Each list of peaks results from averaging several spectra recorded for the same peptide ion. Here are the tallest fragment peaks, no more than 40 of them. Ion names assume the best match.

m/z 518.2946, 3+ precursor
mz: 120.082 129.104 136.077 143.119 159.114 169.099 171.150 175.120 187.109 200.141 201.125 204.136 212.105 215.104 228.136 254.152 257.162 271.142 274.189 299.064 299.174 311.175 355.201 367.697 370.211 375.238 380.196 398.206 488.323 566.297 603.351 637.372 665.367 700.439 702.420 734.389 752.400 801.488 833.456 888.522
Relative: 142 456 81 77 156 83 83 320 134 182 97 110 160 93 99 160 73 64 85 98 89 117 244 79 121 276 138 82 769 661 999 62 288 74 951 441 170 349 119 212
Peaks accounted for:
m/z 129.104: a1
m/z 159.114: int(VS-CO)
m/z 169.099: int(VS-H2O)
m/z 175.120: y1
m/z 187.109: int(VS)
m/z 201.125: int(TV)
m/z 212.105: int(PN)
m/z 215.104: int(VD)
m/z 254.152: b2
m/z 257.162: y2-NH3
m/z 274.189: y2
m/z 311.175: int(PNV)
m/z 355.201: b3
m/z 375.238: y3
m/z 398.206: int(PNVS)
m/z 488.323: y4
m/z 566.297: b5
m/z 603.351: y5
m/z 637.372: a6
m/z 665.367: b6
m/z 702.420: y6
m/z 734.389: b7-H2O
m/z 752.400: b7
m/z 801.488: y7
m/z 833.456: b8-H2O
m/z 888.522: y8
ID: [+57.0215]-VPTPNVSVVDLTVR [0.99]
Modifications: carbamidomethylation on the N-terminus
Elemental formula: C68H117N19O22
Calculated monoisotopic mass: 1551.8621 Da
Bond coverage: 11 of 13
Protein: Glyceraldehyde-3-phosphate dehydrogenase A (gapA, P0A9B2)
Taxon: Escherichia coli
Order not shown by the fragments: V1-P2, P4-N5

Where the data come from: This sample is of Escherichia coli origin. The spectra were recorded with HCD fragmentation.